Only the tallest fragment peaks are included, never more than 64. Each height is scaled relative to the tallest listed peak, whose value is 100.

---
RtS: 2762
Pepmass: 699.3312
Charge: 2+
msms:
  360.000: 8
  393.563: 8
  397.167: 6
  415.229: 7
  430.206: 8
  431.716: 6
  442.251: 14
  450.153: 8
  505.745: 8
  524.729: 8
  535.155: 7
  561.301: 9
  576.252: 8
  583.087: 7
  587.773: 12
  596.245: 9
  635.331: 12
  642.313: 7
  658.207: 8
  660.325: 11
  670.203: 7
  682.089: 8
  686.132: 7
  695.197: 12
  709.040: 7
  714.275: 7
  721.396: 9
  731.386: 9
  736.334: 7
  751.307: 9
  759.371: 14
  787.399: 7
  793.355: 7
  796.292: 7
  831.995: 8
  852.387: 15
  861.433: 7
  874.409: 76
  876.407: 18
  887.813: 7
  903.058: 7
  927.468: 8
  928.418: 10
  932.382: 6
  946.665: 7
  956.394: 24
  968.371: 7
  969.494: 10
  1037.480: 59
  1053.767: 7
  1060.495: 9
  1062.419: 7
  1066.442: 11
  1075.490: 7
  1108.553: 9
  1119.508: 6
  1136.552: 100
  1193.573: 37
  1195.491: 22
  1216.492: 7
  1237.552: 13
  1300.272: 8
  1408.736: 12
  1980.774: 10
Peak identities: 442.251 b3+; 731.386 a6+; 759.371 b6+; 874.409 b7+; 956.394 y8+; 1037.480 b8+; 1108.553 a9+; 1119.508 b9-NH3+; 1136.552 b9+; 1193.573 b10+
Best candidate: RVWPGYDYVGW (confidence 0.99)
Molecular formula: C69H88N16O16
Monoisotopic mass: 1396.6564 Da
Error: -6.1 ppm
Intensity explained: 42%
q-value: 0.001
Organism: Homo sapiens

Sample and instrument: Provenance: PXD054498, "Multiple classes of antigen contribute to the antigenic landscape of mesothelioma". The sample analysed here came from Homo sapiens. These are peptides measured without any protease digest. Acquisition was done on Bruker Daltonics timsTOF series.